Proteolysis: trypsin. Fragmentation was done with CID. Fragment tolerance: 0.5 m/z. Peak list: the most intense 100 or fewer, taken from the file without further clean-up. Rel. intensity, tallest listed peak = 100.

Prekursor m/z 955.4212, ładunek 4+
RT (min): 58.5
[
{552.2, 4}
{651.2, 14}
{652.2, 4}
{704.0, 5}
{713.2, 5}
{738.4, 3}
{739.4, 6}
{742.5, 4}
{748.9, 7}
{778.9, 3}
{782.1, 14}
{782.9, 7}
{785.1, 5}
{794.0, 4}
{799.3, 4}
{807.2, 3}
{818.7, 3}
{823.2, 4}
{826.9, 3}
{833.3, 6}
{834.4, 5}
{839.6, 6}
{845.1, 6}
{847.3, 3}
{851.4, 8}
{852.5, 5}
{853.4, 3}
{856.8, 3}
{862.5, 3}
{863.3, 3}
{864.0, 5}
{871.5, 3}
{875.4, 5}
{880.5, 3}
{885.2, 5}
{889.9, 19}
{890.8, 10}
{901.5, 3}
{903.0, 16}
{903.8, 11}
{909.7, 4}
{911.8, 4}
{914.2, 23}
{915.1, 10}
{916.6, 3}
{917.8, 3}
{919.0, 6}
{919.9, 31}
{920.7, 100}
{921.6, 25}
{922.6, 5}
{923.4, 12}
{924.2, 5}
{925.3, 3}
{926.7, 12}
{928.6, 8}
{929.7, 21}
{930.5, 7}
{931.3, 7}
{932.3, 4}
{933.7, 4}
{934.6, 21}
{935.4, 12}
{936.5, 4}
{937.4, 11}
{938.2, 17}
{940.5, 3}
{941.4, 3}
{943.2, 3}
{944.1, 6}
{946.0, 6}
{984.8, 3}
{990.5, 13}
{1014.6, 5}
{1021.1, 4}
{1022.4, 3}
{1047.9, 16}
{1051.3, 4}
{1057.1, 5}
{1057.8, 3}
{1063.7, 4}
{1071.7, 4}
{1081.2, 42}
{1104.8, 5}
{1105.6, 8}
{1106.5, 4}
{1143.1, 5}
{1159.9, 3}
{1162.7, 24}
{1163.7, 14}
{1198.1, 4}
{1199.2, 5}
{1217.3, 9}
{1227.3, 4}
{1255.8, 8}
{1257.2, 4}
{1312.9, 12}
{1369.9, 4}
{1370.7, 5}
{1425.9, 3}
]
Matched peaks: 990.5 is y8 | 782.1 is y13++ | 889.9 is y15++ | 1047.9 is y17++ | 1162.7 is y19++ | 1312.9 is y23++ | 552.2 is b6 | 651.2 is b7 | 738.4 is b8 | 851.4 is b9 | 934.6 is b10-H2O | 652.2 is b7 M+1 | 935.4 is b10-H2O M+1
Shortlist:
1. [+57.0215]-ASAGHAVSITQDDGGADDWETDPDFVNDVSEKEQR | 30%
2. ASAGH[+57.0215]AVSITQDDGGADDWETDPDFVNDVSEKEQR | 5%
Neutral mass: 3817.656 Da